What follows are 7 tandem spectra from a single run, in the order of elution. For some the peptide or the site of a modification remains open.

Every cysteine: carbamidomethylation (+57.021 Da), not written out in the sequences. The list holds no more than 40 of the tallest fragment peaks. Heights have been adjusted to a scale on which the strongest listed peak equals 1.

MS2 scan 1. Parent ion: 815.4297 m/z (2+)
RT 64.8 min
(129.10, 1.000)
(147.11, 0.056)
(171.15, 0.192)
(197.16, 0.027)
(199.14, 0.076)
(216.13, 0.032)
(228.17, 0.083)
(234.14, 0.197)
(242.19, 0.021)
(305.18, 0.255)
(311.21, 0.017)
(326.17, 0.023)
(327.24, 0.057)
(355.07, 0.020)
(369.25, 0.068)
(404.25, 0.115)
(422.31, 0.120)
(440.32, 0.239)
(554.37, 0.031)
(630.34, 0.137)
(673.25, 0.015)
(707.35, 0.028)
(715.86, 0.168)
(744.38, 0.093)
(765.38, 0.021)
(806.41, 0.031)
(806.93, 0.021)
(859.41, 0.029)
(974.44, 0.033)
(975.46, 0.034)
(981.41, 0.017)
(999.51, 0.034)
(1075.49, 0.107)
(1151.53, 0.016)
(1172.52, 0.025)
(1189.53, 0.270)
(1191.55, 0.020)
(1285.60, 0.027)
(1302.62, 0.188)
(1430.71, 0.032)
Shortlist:
1. VVKLNTDDNPEVASK with an M+1 precursor, probability 99%
Peak labels: y(1)-H2O at 129.10, y(11) at 1189.53, y(3) at 305.18, b(4) at 440.32, y(2) at 234.14, a(2) at 171.15, y(12) at 1302.62, y(13)²⁺ at 715.86, y(6) at 630.34, b(4)-H2O at 422.31, y(4) at 404.25, y(10) at 1075.49, y(7) at 744.38, int. VK at 228.17, b(2) at 199.14, b(3) at 327.24, y(1) at 147.11, b(9) at 999.51, y(9) at 974.44, y(2)-H2O at 216.13, y(13) at 1430.71, prec-NH3²⁺ at 806.41, b(5) at 554.37, y(8) at 859.41, y(13)-NH3²⁺ at 707.35, y(12)-NH3 at 1285.60, int. PEV at 326.17, y(14)²⁺ at 765.38, int. KL at 242.19

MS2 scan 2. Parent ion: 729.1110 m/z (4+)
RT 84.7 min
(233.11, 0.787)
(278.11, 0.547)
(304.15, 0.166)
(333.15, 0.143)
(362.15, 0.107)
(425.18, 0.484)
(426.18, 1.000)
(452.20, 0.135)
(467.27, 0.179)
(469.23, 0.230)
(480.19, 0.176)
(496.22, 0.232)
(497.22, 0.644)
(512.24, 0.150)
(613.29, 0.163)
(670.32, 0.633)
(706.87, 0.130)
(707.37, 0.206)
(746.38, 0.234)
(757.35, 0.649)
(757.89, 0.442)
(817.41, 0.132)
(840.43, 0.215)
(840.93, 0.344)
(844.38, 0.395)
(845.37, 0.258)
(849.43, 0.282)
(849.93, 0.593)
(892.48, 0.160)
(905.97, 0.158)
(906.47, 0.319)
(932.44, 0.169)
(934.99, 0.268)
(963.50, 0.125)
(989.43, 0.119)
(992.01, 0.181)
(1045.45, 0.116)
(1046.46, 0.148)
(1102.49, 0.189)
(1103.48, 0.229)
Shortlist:
1. RVTEM[+15.9949]IVQ[+0.9840]RPGETPSLGGGSSSGTSSYR, probability 50%
2. RVTEM[+15.9949]IVQRPGETPSLGGGSSSGTSSYR with an M+1 precursor, probability 35%
Either deamidation, or the instrument picked a heavier isotope.
Peak labels, assuming the first: y(7) at 757.35, y(6) at 670.32, b(15)²⁺ at 849.93, b(13)²⁺ at 757.89, y(8) at 844.38, b(15)-H2O²⁺ at 840.93, b(16)²⁺ at 906.47, b(17)²⁺ at 934.99, b(6) at 746.38, b(12)²⁺ at 707.37, y(12) at 1102.49, b(19)²⁺ at 992.01, y(5) at 613.29, y(4) at 512.24, y(11) iso1 at 1046.46, b(18)²⁺ at 963.50, y(11) at 1045.45

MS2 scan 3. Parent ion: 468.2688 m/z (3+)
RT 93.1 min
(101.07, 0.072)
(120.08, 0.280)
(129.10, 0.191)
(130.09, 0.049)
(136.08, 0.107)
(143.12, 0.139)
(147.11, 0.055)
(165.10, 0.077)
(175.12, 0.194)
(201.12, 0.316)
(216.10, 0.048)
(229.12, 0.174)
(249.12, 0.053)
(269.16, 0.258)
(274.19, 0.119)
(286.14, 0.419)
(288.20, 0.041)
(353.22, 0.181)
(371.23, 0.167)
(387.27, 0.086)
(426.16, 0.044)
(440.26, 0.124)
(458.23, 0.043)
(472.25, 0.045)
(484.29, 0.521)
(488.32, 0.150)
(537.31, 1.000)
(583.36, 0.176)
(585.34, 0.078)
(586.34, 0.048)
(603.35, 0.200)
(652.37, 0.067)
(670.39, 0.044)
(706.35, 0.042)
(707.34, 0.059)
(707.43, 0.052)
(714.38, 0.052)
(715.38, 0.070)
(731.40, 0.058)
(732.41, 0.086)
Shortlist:
1. RLVDVSQDTIVR with an M+2 precursor, probability 99%
Peak labels: b(4) at 484.29, y(5) at 603.35, y(1) at 175.12, b(5) at 583.36, y(4) at 488.32, y(2) at 274.19, y(6) iso1 at 732.41, y(3) at 387.27, Imm-Q at 101.07, y(6)-NH3 iso1 at 715.38, b(6)-H2O at 652.37, y(6) at 731.40, y(6)-NH3 at 714.38, b(6) at 670.39

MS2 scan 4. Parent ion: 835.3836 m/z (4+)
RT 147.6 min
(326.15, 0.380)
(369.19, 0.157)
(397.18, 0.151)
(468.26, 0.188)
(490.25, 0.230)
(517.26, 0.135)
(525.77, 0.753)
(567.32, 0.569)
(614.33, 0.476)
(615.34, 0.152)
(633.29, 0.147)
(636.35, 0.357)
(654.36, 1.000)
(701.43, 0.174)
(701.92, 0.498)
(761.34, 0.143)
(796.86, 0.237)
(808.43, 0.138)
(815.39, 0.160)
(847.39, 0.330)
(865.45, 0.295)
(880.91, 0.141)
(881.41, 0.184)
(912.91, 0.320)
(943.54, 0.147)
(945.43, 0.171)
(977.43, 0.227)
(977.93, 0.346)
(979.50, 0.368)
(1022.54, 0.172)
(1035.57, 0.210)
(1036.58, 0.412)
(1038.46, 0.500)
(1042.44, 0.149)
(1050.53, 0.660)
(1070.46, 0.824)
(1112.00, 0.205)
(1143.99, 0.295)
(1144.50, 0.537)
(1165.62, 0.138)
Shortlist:
1. RPDVVSPGGNAFGEEMTATCLRDM[+15.9949]DYYLR with an M+2 precursor, probability 99%
Peak labels: b(6) at 654.36, y(17)²⁺ at 1070.46, b(11)²⁺ at 525.77, b(11) at 1050.53, b(5) at 567.32, y(18)²⁺ iso1 at 1144.50, y(17)-CH4SO²⁺ at 1038.46, y(4) at 614.33, int. PGGN at 326.15, b(10) at 979.50, b(6)-H2O at 636.35, y(15)²⁺ iso1 at 977.93, y(13)²⁺ at 847.39, y(14)²⁺ at 912.91, y(18)²⁺ at 1143.99, b(9) at 865.45, y(12)²⁺ at 796.86, b(10)²⁺ at 490.25, y(15)²⁺ at 977.43, y(18)-CH4SO²⁺ at 1112.00, b(4) at 468.26, y(14)-CH4SO²⁺ iso1 at 881.41, a(11) at 1022.54, y(15)-CH4SO²⁺ at 945.43, y(13)-CH4SO²⁺ at 815.39, b(3) at 369.19, int. PGGNA at 397.18, y(11)²⁺ at 761.34, y(14)-CH4SO²⁺ at 880.91, b(8) at 808.43

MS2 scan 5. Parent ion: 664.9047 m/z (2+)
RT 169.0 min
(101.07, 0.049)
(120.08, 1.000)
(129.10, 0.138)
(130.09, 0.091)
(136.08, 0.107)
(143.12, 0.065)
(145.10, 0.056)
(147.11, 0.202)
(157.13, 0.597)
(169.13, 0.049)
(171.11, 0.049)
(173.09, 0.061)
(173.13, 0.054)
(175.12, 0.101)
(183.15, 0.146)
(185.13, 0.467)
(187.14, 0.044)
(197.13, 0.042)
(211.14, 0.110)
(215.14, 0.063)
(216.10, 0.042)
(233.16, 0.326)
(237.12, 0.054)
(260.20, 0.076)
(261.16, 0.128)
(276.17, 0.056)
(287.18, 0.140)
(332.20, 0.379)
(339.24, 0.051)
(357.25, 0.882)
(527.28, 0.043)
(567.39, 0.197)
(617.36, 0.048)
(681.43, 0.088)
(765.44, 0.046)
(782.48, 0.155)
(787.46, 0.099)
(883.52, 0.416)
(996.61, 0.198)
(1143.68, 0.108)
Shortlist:
1. ALFLTTNPIPLK with an M+1 precursor, probability 99%
Peak labels: Imm-F at 120.08, y(3) at 357.25, a(2) at 157.13, b(2) at 185.13, y(8) at 883.52, b(3) at 332.20, int. LF-CO at 233.16, y(1) at 147.11, y(9) at 996.61, y(5) at 567.39, y(7) at 782.48, int. PI-CO at 183.15, y(1)-H2O at 129.10, int. LF at 261.16, int. PI at 211.14, y(10) at 1143.68, y(1)-NH3 at 130.09, y(6) at 681.43, y(2) at 260.20, int. LT at 215.14, y(3)-H2O at 339.24, int. LT-CO at 187.14, int. TN at 216.10, int. LT-H2O at 197.13

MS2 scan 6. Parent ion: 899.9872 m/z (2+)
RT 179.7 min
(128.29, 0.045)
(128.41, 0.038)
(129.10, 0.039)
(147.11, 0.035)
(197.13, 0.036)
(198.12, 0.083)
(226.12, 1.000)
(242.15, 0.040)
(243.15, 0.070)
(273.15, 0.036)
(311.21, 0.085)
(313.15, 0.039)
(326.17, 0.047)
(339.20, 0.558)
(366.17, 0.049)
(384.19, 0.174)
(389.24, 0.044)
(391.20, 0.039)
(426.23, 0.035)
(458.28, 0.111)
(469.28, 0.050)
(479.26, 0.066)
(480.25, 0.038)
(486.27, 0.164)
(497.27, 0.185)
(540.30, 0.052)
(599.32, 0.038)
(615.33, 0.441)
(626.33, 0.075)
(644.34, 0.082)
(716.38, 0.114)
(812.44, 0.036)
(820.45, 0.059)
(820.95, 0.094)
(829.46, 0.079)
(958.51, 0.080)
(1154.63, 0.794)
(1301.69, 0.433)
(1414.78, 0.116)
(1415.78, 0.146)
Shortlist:
1. ASPQIFPVELTPELEK with an M+1 precursor, probability 99%
Peak labels: int. PQ at 226.12, y(10) at 1154.63, int. PQI at 339.20, y(5) at 615.33, y(11) at 1301.69, b(5) at 497.27, b(4) at 384.19, int. PQIF at 486.27, y(12) iso1 at 1415.78, y(12) at 1414.78, y(6) at 716.38, y(14)²⁺ iso1 at 820.95, int. PQ-CO at 198.12, b(6) at 644.34, y(8) at 958.51, y(7) at 829.46, b(6)-H2O at 626.33, b(5)-H2O at 479.26, y(14)²⁺ at 820.45, int. PVELT at 540.30, a(5) at 469.28, b(4)-H2O at 366.17, int. PVE at 326.17, y(3) at 389.24, int. QI at 242.15, y(1)-H2O at 129.10, int. SPQ at 313.15, int. PV at 197.13, y(7)-NH3 at 812.44, y(1) at 147.11, int. SPQI at 426.23

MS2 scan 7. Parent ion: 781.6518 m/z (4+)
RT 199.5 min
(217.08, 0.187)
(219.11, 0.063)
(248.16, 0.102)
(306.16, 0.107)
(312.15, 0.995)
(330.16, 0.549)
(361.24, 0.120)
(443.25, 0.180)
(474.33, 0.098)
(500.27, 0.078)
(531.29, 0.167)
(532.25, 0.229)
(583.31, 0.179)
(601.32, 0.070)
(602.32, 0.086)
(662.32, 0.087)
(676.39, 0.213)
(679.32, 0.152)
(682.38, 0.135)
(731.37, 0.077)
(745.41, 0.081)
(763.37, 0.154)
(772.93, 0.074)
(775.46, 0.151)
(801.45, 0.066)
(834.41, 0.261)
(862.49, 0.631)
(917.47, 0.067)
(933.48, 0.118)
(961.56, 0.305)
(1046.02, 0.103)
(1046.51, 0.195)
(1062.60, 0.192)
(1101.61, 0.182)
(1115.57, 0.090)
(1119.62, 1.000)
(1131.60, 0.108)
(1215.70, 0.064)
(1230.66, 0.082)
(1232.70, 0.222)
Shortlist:
1. HVQIALDHHPNIIIDDGSDVVATMVQER with an M+1 precursor, probability 90%
Peak labels: y(7) at 834.41, b(19)²⁺ iso1 at 1046.51, y(4) at 531.29, y(6) at 763.37, y(8) at 933.48, b(19)²⁺ at 1046.02, y(5) at 662.32, b(14)²⁺ at 801.45

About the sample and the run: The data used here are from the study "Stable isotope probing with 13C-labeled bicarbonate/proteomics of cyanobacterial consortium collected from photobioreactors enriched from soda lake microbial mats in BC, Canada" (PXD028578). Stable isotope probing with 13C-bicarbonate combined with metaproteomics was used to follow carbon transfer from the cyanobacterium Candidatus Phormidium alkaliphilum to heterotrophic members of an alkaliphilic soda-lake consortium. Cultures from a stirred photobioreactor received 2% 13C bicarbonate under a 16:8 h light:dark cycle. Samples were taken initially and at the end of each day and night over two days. Cell pellets lysed in SDT buffer with bead beating and heating; FASP tryptic digestion; nanoLC on 50 cm PepMap C18 column, 260 min gradient, Q Exactive Plus Orbitrap; 13C/12C of peptides by Calis-p. Sample conditions: organism: cyanobacterial consortium (Candidatus Phormidium alkaliphilum with heterotrophic bacteria); material: cell pellet; treatment: 13C-bicarbonate (2% 13C); setting: stirred photobioreactor, 16:8 h light:dark. Proteins were proteolysed with trypsin. Acquired with HCD fragmentation.